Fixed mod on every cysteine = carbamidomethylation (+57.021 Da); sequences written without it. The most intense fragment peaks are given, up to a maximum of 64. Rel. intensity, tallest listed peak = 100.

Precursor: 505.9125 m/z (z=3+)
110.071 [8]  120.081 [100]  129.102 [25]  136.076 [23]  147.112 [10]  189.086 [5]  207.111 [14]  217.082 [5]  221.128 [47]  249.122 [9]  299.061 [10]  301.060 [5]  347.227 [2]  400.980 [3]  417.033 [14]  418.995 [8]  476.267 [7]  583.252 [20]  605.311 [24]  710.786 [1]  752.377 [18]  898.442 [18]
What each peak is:
120.081: F immonium
129.102: y1-H2O
605.311: y5
752.377: y6
147.112: y1
476.267: y4
217.082: b2
189.086: a2
347.227: y3
Likeliest peptide: SESFAELFEESLK
Estimated confidence: near certain
PTMs: none
Elemental formula: C68H102N14O25
Explained intensity: 52%
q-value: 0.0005
Precursor neutral mass: 1514.716 Da

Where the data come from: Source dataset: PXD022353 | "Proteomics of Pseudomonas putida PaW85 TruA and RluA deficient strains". Source organism: Pseudomonas putida KT2440. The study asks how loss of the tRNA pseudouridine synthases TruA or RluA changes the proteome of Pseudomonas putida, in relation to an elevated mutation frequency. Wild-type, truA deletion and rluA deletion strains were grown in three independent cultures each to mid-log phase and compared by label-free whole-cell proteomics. Sample conditions: strain: PaW85 (KT2440 isogenic); material: whole cells; genotype: rluA deletion; medium: M9 glucose + casamino acids; time: mid-log phase. Enzyme used for proteolysis: trypsin. Measured on LTQ Orbitrap XL.